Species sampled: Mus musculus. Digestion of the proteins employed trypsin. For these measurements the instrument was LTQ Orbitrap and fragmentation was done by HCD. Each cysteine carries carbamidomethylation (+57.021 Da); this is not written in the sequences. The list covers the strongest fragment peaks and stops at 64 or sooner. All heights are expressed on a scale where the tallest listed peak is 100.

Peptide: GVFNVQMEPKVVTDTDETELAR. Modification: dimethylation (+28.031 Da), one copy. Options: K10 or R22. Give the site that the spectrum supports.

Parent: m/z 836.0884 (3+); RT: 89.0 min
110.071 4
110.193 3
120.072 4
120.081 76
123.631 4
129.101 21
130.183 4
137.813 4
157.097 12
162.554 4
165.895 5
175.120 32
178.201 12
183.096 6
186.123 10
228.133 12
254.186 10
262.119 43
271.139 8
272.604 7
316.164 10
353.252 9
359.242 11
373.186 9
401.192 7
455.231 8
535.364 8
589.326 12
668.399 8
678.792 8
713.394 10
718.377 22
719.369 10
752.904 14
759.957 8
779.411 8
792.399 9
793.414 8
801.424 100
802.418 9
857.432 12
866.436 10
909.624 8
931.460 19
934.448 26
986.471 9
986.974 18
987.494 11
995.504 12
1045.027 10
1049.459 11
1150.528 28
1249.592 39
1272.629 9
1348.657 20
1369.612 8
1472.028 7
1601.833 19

What is seen for y1 at 175.120, y10 at 1150.528 and y11 at 1249.592 fits K10 and does not fit R22. The residue carrying it is K10: GVFNVQMEPK(me2)VVTDTDETELAR.

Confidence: fairly high
Peak labels: 120.08 [immonium F], 129.10 [a2], 157.10 [b2], 175.12 [y1], 228.13 [internal-VQ], 254.19 [internal-PK(me2)], 262.12 [internal-FN], 359.24 [y3], 589.33 [y5], 668.40 [internal-PK(me2)VVTD], 718.38 [y6], 752.90 [y13++], 801.42 [y14++], 857.43 [y15-NH3++], 931.46 [y16++], 934.45 [y8], 986.47 [y17-H2O++], 986.97 [y17-NH3++], 995.50 [y17++], 1045.03 [y18++], 1049.46 [y9], 1150.53 [y10], 1249.59 [y11], 1348.66 [y12], 1601.83 [y14]